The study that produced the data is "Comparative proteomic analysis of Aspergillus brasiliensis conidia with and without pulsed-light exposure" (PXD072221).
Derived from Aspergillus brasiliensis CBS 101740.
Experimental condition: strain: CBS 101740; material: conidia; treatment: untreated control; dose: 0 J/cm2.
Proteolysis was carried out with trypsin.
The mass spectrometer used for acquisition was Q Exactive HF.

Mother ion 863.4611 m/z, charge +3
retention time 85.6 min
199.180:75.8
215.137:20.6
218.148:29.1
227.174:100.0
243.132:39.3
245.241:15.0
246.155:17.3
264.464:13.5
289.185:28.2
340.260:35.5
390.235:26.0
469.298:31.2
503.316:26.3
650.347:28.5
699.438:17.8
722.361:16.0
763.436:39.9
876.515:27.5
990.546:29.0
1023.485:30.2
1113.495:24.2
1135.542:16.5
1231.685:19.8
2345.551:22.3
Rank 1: IILEPSPFSDNGSLQNLLM[+15.9949]LTAAK (0.99)
Modifications: oxidation on M19 | Calculated monoisotopic mass: 2587.3567 Da | Taxon: Aspergillus brasiliensis | Order taken from the database: P5-S13, L14-Q15, A23-K24
Ions assigned:
ion	m/z
a2	199.180
int(LT)	215.137
y2	218.148
b2	227.174
int(LE)	243.132
y3	289.185
b3	340.260
y4	390.235
b4	469.298
y5	503.316
y6	650.347
y7-CH4SO	699.438
y7	763.436
y8	876.515
y9	990.546
y11	1231.685